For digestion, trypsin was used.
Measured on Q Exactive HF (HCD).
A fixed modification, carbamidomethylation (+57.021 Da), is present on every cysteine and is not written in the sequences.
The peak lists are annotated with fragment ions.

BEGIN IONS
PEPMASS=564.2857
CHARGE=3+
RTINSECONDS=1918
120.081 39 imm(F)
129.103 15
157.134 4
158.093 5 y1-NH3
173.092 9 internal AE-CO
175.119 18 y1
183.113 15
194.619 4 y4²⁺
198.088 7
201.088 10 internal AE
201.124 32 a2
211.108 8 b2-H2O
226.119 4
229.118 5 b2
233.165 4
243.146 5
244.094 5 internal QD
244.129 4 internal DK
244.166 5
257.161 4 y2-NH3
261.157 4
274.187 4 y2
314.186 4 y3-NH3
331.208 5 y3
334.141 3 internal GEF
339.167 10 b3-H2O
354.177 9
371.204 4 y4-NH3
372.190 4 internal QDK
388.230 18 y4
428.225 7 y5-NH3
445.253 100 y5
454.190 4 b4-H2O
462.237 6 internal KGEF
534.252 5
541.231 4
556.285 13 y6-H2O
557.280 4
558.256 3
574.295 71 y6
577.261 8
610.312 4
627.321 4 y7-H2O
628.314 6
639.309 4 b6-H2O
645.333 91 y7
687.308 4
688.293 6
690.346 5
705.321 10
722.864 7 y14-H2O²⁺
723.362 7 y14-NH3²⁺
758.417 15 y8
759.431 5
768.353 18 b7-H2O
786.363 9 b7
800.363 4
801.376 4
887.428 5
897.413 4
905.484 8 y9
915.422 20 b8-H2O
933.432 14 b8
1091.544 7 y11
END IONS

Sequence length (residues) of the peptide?
It contains 16 residues.

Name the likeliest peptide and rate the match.
EVQDKGEFLAEGGGVR
Confidence: secure

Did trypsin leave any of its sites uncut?
Number missed: 1, directly after K5.

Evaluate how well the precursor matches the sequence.
That is an error of +1.8 ppm, since the calculated m/z is 564.2847.

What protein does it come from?
Fibrinogen alpha chain (FGA, P14460), residues 2 to 17; number of other genes with the same peptide: 15.

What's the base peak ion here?
For m/z 445.253, the assignment is y5: the last 5 residues (GGGVR), charge 1+.